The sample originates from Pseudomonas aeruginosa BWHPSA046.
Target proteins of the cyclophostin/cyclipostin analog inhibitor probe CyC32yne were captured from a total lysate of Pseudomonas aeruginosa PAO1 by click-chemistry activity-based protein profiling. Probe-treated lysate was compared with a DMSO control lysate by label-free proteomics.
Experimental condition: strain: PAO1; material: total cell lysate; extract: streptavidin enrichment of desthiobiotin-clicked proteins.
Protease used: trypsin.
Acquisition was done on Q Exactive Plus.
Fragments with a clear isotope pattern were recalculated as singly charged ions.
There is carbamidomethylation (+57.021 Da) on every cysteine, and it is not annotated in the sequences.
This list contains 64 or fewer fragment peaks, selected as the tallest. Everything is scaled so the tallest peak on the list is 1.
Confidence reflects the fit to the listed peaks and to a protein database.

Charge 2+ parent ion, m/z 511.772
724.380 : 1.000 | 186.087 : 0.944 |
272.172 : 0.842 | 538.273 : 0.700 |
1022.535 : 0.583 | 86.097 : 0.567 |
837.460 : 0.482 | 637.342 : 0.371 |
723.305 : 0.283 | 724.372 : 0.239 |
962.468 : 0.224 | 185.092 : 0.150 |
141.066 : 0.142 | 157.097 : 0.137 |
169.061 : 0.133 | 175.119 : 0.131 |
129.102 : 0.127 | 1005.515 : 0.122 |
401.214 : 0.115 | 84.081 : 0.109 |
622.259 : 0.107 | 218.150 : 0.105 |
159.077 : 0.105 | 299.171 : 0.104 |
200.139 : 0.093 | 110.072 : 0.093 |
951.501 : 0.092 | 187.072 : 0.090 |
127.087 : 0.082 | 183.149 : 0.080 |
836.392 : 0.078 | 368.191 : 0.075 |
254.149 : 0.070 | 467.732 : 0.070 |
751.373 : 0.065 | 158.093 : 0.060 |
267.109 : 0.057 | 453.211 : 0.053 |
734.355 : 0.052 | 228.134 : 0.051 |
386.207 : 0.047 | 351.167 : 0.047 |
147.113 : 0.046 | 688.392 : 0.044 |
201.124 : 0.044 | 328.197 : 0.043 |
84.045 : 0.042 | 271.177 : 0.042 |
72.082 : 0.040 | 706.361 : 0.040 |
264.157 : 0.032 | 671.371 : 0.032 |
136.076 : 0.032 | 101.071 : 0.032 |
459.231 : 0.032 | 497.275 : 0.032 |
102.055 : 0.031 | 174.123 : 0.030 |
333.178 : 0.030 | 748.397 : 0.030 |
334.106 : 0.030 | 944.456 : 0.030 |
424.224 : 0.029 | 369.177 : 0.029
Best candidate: ANISVHEPR [0.99]
Modifications: none; Calculated monoisotopic mass: 1021.5305 Da; Intensity explained: 63%; Cleavages seen: 8 of 8; Protein match: NADH-quinone oxidoreductase subunit G (nuoG, Q9I0J6); Position in protein: 714-722; Species: Pseudomonas aeruginosa; Precursor neutral mass: 1021.529 Da
Ions assigned:
* 175.119 = y1
* 272.172 = y2
* 401.214 = y3
* 538.273 = y4
* 637.342 = y5
* 724.372 = y6
* 837.460 = y7
* 951.501 = y8
* 186.087 = b2
* 299.171 = b3
* 386.207 = b4
* 751.373 = b7
* 706.361 = y6-H2O
* 169.061 = b2-NH3
* 368.191 = b4-H2O
* 369.177 = b4-NH3
* 158.093 = a2
* 271.177 = a3
* 1022.535 = p
* 200.139 = internal-NI-CO
* 201.124 = internal-IS
* 228.134 = internal-NI
* 267.109 = internal-HE
* 453.211 = internal-SVHE
* 72.082 = imm. V
* 84.045 = imm. E-H2O
* 86.097 = imm. L/I
* 102.055 = imm. E
* 110.072 = imm. H